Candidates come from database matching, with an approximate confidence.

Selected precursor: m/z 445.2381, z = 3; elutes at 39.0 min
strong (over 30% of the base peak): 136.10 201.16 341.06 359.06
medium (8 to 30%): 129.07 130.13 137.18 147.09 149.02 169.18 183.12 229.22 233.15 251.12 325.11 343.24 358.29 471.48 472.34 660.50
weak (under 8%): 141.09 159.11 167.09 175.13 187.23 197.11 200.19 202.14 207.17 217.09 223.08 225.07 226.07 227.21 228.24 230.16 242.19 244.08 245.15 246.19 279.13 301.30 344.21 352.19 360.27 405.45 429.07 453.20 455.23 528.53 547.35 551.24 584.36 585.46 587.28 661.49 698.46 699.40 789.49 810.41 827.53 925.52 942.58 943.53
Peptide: YDLDENLKPVK (99%)
Calculated monoisotopic mass: 1332.6925 Da
Precursor error: -0.0 ppm
Intensity explained: 37%
Species: Mycolicibacterium smegmatis
Order taken from the database: Y1-D2, P9-V10
Explained peaks:
ion	m/z
y(1)-H2O	129.07
imm. Y	136.10
y(1)	147.09
y(2)-NH3	229.22
a(2)	251.12
b(2)	279.13
y(3)-H2O	325.11
y(3)	343.24
y(4)	471.48
y(9)²⁺	528.53
y(5)	584.36
y(6)	698.46
y(7)	827.53
y(8)	942.58
y(8) isotope	943.53

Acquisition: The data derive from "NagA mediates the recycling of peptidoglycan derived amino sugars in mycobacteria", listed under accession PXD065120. The origin of the sample is Mycolicibacterium smegmatis. Digestion: trypsin. Instrument for these spectra: Orbitrap Fusion. Expect fragment mass errors of up to 0.5 m/z.